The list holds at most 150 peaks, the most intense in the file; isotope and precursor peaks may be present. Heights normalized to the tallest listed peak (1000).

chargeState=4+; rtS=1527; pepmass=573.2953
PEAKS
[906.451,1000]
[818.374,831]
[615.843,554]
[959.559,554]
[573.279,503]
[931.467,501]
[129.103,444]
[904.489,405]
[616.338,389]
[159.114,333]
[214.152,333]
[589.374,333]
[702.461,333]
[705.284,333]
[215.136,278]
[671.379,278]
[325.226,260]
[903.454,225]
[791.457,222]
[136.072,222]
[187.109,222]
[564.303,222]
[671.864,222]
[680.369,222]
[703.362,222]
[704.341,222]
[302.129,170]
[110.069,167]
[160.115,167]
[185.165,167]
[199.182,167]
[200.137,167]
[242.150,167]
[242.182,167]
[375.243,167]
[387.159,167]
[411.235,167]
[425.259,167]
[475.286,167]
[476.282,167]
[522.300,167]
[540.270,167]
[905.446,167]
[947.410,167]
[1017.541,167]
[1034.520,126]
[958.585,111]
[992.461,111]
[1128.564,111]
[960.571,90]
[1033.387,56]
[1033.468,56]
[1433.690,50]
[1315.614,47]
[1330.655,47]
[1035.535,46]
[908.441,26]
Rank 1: VSDKC[Carbamidomethyl]DLLEPVKPFVEQMR - 0.90
Modifications: carbamidomethylation on C5; Calculated monoisotopic mass: 2289.1497 Da; Precursor mass error: +1.0 ppm; Matched intensity: 33%; Cleavages seen: 7 of 18; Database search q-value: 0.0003; Residues whose order the peaks leave open: V1-S2, K4-D6, P10-K12, P13-R19
Fragment matches: 906.451 y7, 615.843 y10(2+), 680.369 y11(2+), 187.109 b2, 302.129 b3, 705.284 b6, 818.374 b7, 931.467 b8, 1017.541 y8-NH3, 159.114 a2, 325.226 int. PVK

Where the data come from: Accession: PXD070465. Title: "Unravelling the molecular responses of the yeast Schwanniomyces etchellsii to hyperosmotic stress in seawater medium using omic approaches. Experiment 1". The protein sample was treated with trypsin for digestion. Spectra from TripleTOF 6600+.